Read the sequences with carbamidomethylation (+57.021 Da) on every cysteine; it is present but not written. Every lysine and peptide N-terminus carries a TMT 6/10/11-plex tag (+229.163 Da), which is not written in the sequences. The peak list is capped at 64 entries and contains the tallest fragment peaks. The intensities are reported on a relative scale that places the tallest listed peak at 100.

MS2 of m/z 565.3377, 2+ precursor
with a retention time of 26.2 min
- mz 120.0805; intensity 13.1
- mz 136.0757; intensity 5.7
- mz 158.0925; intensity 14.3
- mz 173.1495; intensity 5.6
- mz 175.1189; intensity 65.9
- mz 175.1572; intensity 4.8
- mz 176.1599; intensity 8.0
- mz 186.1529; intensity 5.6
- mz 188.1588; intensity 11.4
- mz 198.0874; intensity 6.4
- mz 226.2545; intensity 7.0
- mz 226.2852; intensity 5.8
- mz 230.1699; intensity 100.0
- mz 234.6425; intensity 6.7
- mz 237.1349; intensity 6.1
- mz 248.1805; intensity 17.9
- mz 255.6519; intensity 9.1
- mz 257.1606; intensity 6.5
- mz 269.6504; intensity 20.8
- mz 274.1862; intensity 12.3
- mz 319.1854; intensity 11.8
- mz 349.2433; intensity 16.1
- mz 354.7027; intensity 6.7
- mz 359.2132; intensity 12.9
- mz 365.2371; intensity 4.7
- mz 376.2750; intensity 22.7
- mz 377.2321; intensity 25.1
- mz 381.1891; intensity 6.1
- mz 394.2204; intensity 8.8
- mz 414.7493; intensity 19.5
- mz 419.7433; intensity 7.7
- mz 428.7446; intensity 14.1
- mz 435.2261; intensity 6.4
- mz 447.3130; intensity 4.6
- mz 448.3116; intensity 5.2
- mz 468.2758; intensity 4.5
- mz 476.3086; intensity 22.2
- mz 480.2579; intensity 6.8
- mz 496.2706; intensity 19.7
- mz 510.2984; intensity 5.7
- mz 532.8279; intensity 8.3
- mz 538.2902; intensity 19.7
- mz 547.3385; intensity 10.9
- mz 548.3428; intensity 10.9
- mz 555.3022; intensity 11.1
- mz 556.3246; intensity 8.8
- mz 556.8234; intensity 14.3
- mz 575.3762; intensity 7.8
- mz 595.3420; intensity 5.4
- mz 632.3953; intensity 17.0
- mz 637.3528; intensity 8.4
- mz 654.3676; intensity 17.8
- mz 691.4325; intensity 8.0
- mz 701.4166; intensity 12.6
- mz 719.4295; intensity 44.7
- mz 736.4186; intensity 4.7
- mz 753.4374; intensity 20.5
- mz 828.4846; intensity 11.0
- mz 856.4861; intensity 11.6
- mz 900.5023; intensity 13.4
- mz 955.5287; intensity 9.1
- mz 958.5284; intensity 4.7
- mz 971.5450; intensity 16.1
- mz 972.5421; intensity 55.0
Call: FVVGSHVR (prob. 0.99)
Chemical formula: C49[13C]4H85N14[15N]O12; Calculated mass: 1128.6607 Da; Mass error: +0.2 ppm; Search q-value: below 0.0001; Protein: DNA replication licensing factor MCM2 (MCM2, P49736); Residues: 678-685; Neutral mass: 1128.661 Da; Residues the ladder does not order: none
Peak assignments:
- cleaved tag, 230.1699
- y1+, 175.1189
- b5+, 719.4295
- b2+, 476.3086
- y7+, 753.4374
- y6+, 654.3676
- b4+, 632.3953
- a1+, 349.2433
- y1-NH3+, 158.0925
- prec-NH3++, 556.8234
- b6++, 428.7446
- imm. F, 120.0805
- b5-H2O+, 701.4166
- y2+, 274.1862
- b6+, 856.4861
- y5+, 555.3022
- prec-H2O++, 556.3246
- y3-NH3+, 394.2204
- a5+, 691.4325
- b3+, 575.3762
- b6-H2O++, 419.7433
- y2-NH3+, 257.1606
- int. HV, 237.1349
- int. VGSH, 381.1891
- a2+, 448.3116
- y7-NH3+, 736.4186

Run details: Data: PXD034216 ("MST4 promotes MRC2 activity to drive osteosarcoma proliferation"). The sample material stems from Homo sapiens. Sample details: strain: SaOS-2; material: osteosarcoma cells; tmt mix: MST4 overexpression and empty vector control, three replicates each. Digestion protease: trypsin. Acquisition: HCD on Orbitrap Fusion.